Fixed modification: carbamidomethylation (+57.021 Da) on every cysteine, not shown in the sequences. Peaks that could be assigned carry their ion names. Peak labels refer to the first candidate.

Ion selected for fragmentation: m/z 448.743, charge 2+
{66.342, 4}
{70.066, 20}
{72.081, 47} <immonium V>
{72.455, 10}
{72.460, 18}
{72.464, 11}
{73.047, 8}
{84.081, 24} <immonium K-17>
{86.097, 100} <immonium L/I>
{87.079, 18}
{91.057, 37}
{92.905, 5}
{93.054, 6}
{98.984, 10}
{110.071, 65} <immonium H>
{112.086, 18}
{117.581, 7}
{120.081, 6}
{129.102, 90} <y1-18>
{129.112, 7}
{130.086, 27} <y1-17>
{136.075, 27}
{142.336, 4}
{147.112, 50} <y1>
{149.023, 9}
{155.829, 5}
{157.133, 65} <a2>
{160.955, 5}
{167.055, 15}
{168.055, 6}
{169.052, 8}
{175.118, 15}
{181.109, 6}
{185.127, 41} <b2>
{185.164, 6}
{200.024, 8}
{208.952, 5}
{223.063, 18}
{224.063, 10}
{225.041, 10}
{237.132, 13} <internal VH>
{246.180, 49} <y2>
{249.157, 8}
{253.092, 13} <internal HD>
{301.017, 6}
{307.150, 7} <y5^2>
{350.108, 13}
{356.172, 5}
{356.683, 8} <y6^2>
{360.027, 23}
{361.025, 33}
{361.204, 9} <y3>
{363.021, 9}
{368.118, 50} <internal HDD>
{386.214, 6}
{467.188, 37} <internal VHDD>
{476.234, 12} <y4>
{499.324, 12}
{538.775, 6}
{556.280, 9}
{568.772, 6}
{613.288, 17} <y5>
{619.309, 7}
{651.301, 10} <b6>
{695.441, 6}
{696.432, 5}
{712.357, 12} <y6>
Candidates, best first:
1) ALVHDDVK: almost certain
Theoretical neutral mass: 895.4763 Da
Share of listed intensity explained: 60%
Cleavages seen: 6 of 7
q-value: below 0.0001
From protein: Lipoprotein (NITMOv2_0920, A0A0K2G908)
Taxon: Nitrospira moscoviensis
Measured neutral mass: 895.471 Da
Order taken from the database: A1-L2

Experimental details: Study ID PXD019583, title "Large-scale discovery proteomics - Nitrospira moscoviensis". Organism: Nitrospira moscoviensis. The sample was digested using trypsin. The measurements were made on Q Exactive.